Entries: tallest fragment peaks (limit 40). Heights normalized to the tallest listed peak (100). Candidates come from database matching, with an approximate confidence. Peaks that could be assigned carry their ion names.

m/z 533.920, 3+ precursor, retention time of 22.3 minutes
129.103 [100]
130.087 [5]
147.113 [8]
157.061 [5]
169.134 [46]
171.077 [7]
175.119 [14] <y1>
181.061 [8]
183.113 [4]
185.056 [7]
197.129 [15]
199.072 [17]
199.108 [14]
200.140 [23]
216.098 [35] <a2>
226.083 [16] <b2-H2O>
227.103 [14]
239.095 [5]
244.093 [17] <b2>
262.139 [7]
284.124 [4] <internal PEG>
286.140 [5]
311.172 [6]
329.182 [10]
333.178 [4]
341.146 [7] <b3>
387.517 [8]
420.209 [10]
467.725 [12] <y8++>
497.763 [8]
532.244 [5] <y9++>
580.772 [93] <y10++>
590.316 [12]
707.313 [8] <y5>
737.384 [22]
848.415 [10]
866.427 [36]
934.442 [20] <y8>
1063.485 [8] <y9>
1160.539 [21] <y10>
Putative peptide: NEPVPEGGIC[+57.0215]EKDR (99%)
Formula: C65H106N20O25S
Calculated mass: 1598.7359 Da
Intensity explained: 38%
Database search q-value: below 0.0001
Taxon: Paracoccus denitrificans

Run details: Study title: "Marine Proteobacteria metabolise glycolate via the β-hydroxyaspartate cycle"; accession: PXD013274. Source organism: Paracoccus denitrificans PD1222. Conditions of this sample: strain: PD1222; material: cells; time: mid-exponential phase; extract: SDS lysate, tryptic peptides (SP3). Digestion enzyme: trypsin. The spectra were recorded on Q Exactive.